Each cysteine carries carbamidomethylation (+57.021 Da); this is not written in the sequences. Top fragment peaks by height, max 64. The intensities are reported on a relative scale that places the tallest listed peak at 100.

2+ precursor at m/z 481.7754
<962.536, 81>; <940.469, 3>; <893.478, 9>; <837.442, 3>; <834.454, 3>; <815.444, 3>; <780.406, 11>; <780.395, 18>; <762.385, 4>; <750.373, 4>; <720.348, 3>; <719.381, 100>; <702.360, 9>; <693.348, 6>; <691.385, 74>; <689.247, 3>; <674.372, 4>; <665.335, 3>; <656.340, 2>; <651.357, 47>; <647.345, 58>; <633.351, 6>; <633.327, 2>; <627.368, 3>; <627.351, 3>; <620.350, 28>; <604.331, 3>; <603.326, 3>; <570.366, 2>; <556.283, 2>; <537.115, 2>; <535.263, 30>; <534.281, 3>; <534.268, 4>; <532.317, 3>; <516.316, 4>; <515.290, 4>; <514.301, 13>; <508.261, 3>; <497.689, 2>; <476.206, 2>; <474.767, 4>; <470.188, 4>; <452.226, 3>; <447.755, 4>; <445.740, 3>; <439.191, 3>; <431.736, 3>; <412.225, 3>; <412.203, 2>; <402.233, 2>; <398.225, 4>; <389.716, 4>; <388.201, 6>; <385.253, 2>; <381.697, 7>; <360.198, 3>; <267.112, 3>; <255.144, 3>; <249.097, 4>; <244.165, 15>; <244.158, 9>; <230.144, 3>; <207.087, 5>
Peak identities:
- 244.165: y2
- 388.201: b4
- 535.263: b5
- 719.381: b7
- 360.198: b7^2
- 702.360: b7-NH3
- 691.385: a7
- 962.536: precursor
ID: RSSGFLAPK - 0.85; else other - 0.15
Modifications: none
Formula: C43H71N13O12
Monoisotopic mass: 961.5345 Da
Precursor mass error: +1.8 ppm
Share of listed intensity explained: 47%
Cleavages seen: 3 of 8
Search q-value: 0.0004
Order taken from the database: R1-G4, L6-A7, P8-K9

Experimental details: The sample comes from Caulobacter vibrioides NA1000. Recorded for this sample: strain: NA1000; material: whole cells. Enzymatic digestion was performed using trypsin. Note that the instrument was timsTOF Pro.